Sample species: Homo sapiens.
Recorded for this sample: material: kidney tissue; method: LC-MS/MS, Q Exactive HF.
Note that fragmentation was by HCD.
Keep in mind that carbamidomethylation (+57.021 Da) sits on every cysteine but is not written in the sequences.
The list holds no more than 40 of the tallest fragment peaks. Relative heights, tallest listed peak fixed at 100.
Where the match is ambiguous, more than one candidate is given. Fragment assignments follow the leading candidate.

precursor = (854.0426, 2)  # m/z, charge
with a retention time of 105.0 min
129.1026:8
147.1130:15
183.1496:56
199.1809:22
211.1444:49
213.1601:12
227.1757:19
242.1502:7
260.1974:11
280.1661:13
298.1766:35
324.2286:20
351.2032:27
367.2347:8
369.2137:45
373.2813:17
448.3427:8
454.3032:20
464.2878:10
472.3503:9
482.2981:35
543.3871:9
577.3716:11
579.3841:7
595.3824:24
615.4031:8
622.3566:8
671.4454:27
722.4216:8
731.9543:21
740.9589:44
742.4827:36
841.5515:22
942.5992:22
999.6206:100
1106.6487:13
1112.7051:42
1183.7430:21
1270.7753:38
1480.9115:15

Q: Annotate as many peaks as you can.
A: y(1)-H2O (129.1026), y(1) (147.1130), internal-LP-CO (183.1496), a(2) (199.1809), internal-LP (211.1444), internal-VL (213.1601), b(2) (227.1757), internal-ALG (242.1502), y(2) (260.1974), internal-PLS-H2O (280.1661), internal-PLS (298.1766), b(3) (324.2286), internal-PLSA (369.2137), y(3) (373.2813), y(4) (472.3503), internal-PLSAL (482.2981), y(5) (543.3871), b(6)-H2O (577.3716), b(6) (595.3824), y(7) (671.4454), y(16)-H2O^2 (731.9543), y(16)^2 (740.9589), y(8) (742.4827), y(9) (841.5515), y(10) (942.5992), y(11) (999.6206), y(12) (1112.7051), y(13) (1183.7430), y(14) (1270.7753), y(16) (1480.9115)

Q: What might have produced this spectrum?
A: LLPLSALGTVAGAAVLLK (high, 99%)

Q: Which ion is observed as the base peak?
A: Ion y(11) is the peak at m/z 999.6206: the last 11 residues (GTVAGAAVLLK), charge 1+.

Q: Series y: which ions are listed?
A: y1, y2, y3, y4, y5, y7, y8, y9, y10, y11, y12, y13, y14 and y16.

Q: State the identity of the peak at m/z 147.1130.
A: m/z 147.1130 is y(1): the last residue (K), charge 1+.

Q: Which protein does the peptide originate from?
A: Retinol dehydrogenase 13 (RDH13, Q8NBN7), residues 5 to 22.